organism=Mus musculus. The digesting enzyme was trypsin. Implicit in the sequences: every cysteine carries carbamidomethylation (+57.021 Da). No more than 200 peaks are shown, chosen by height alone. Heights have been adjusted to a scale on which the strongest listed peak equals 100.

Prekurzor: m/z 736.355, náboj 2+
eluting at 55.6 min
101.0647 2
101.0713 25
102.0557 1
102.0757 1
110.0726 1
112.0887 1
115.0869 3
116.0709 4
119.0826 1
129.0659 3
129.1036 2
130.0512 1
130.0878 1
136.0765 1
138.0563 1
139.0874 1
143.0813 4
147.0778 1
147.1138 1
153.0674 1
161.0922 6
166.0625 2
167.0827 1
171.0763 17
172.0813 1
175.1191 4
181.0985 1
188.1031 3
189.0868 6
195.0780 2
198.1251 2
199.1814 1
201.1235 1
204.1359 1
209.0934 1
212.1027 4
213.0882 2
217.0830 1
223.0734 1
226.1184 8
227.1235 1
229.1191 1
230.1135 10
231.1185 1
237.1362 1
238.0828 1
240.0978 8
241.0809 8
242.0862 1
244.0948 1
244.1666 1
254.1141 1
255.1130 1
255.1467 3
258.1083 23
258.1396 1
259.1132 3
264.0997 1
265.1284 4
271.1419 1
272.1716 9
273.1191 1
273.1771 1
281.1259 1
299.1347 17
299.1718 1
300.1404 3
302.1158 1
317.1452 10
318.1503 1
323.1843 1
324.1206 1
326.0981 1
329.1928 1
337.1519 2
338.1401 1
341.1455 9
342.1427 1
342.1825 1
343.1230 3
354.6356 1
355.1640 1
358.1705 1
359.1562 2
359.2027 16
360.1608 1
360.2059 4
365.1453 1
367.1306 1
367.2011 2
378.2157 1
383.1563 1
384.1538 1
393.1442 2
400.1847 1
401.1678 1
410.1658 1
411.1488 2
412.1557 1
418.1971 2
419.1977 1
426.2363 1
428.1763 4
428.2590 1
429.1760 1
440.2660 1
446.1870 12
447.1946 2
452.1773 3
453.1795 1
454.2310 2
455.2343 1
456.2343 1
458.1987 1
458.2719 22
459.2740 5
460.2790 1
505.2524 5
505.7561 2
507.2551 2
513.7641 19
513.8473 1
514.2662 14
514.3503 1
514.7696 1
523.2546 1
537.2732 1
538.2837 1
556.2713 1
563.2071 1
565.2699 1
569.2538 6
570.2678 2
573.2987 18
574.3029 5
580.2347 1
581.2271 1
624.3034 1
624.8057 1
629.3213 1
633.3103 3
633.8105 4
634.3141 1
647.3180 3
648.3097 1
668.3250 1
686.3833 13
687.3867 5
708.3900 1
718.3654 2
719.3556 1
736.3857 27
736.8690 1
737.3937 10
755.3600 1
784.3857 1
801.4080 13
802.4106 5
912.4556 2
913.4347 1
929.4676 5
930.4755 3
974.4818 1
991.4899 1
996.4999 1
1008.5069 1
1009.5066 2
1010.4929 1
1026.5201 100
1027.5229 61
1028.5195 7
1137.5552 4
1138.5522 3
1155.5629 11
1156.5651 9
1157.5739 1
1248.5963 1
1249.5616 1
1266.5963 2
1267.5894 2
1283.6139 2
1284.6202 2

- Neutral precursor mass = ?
  1470.695 Da. Working: subtract the proton mass 1.00728 from the m/z, then multiply by 2.

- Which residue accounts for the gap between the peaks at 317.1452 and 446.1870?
  The peaks are 129.0418 apart, matching glutamate (E) with residue mass 129.0426.

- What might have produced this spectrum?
  STQEPQDIDVSPR [secure, 99%]

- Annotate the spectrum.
  Q immonium at 101.0713; E immonium at 102.0557; Q immonium 13C at 102.0757; a2 at 161.0922; b2-H2O at 171.0763; b2-H2O 13C at 172.0813; y1 at 175.1191; b2 at 189.0868; int. PQ-CO at 198.1251; int. DI-CO at 201.1235; int. TQ-H2O at 212.1027; int. PQ at 226.1184; int. PQ 13C at 227.1235; int. DI at 229.1191; int. TQ at 230.1135; int. TQ 13C at 231.1185; int. QE-H2O at 240.0978; int. QD at 244.0948; y2-NH3 at 255.1467; int. QE at 258.1083; int. QE 13C at 259.1132; y2 at 272.1716; y2 13C at 273.1771; b3-H2O at 299.1347; b3-H2O 13C at 300.1404; b3 at 317.1452; b3 13C at 318.1503; int. PQD at 341.1455; int. TQE at 359.1562; y3 at 359.2027; int. TQE 13C at 360.1608; y3 13C at 360.2059; b4-H2O at 428.1763; b4-H2O 13C at 429.1760; y4-H2O at 440.2660; b4 at 446.1870; b4 13C at 447.1946; int. PQDI at 454.2310; int. PQDI 13C at 455.2343; y4 at 458.2719; y4 13C at 459.2740; y4 13C2 at 460.2790; y9-NH3 2+ at 505.2524; y9-NH3 2+ 13C at 505.7561; y9 2+ at 513.7641; y9 2+ 13C at 514.2662; y9 2+ 13C2 at 514.7696; y5-NH3 at 556.2713; int. PQDID at 569.2538; y5 at 573.2987; y5 13C at 574.3029; y11-H2O 2+ at 633.3103; y11-H2O 2+ 13C at 633.8105; y11-H2O 2+ 13C2 at 634.3141; int. PQDIDV at 668.3250; y6 at 686.3833; y6 13C at 687.3867; y7-NH3 at 784.3857; y7 at 801.4080; y7 13C at 802.4106; y8 at 929.4676; y8 13C at 930.4755; y9-H2O at 1008.5069; y9 at 1026.5201; y9 13C at 1027.5229; y9 13C2 at 1028.5195; y10-H2O at 1137.5552; y10-H2O 13C at 1138.5522; y10 at 1155.5629; y10 13C at 1156.5651; y10 13C2 at 1157.5739; y11-NH3 at 1266.5963; y11-NH3 13C at 1267.5894; y11 at 1283.6139; y11 13C at 1284.6202

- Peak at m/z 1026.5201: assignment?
  The m/z 1026.5201 peak is y9, meaning the last 9 residues (PQDIDVSPR), charge 1+.

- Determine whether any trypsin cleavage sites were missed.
  Count: 0.

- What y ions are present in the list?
  y1, y2, y3, y4, y5, y6, y7, y8, y9, y10 and y11.